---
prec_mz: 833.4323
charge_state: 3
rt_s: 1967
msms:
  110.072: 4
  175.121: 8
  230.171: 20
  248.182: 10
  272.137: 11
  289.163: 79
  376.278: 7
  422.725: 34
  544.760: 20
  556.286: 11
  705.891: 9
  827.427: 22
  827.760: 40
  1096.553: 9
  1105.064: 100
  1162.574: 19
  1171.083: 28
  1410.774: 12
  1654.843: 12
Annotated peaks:
175.121 → y1 +R
289.163 → y2 +N
422.725 → y7^2
544.760 → y9^2 +ED
1410.774 → b8
705.891 → b8^2
1654.843 → b10 +ED
272.137 → y2-17
556.286 → y5-18
1096.553 → b15-18^2
827.427 → prec-18^3
827.760 → prec-17^3
230.171 → intact tag
Plausible peptides: {"(tmt)-FK(tmt)VGEEFDEDNRGLDNR": "high, 90%"}
Formula: C102[13C]8H170N28[15N]2O36
Calculated mass: 2497.2603 Da
Intensity explained: 63%
Backbone bonds with an ion: 4 of 16
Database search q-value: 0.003
Protein match: Retinoid-binding protein 7 (RBP7, Q96R05)
Location: 65-81
Neutral mass: 2497.275 Da

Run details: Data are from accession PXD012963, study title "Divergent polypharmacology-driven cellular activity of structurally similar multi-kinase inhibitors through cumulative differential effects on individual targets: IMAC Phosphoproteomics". The sample was prepared from Homo sapiens. Conditions of this sample: strain: NCI-H1155; material: cells; health: lung cancer cell line; dose: 1 µM; time: 3 h; extract: IMAC phosphopeptide enrichment; tmt channels: DMSO vehicle, foretinib, cabozantinib (duplicates each). The digestion used trypsin. The peptides were measured on Q Exactive.